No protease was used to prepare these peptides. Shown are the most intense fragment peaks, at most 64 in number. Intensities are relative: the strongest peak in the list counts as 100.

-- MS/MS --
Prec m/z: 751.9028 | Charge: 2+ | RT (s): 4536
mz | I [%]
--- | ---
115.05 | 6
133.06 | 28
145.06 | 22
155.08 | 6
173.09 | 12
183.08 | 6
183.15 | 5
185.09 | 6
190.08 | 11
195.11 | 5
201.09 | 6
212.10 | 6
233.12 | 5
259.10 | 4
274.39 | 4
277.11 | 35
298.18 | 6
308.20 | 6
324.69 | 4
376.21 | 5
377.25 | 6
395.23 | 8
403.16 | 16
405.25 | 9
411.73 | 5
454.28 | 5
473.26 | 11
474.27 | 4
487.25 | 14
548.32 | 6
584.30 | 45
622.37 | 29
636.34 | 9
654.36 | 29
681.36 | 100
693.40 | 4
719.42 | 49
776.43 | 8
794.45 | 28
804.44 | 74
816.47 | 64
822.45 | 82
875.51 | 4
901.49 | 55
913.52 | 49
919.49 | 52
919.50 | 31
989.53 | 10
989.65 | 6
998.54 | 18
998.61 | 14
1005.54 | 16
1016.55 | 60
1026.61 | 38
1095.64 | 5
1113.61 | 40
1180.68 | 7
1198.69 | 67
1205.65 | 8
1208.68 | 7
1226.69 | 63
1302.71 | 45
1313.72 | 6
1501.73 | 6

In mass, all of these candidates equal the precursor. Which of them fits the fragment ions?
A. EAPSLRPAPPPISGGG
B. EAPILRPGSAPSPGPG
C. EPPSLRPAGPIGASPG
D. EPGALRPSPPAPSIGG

A (EAPSLRPAPPPISGGG). Matched ions (b and y): 17 for A, 4 for B, 1 for C and 1 for D.

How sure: 99%
Explained peaks:
* 115.05 = y2-H2O
* 133.06 = y2
* 145.06 = internal-SG
* 173.09 = a2
* 183.08 = b2-H2O
* 185.09 = internal-PS
* 190.08 = y3
* 195.11 = internal-PP
* 201.09 = b2
* 259.10 = y4-H2O
* 277.11 = y4
* 298.18 = internal-PSL
* 308.20 = internal-PPI
* 395.23 = internal-PPIS
* 405.25 = internal-PPPI
* 411.73 = b8++
* 454.28 = internal-PSLR
* 487.25 = y6
* 584.30 = y7
* 622.37 = internal-PSLRPA
* 636.34 = b6-H2O
* 654.36 = b6
* 681.36 = y8
* 794.45 = a8
* 804.44 = b8-H2O
* 822.45 = b8
* 901.49 = b9-H2O
* 919.50 = b9
* 998.54 = b10-H2O
* 1005.54 = y11
* 1016.55 = b10
* 1113.61 = b11
* 1198.69 = a12
* 1208.68 = b12-H2O
* 1226.69 = b12
* 1302.71 = y14
* 1313.72 = b13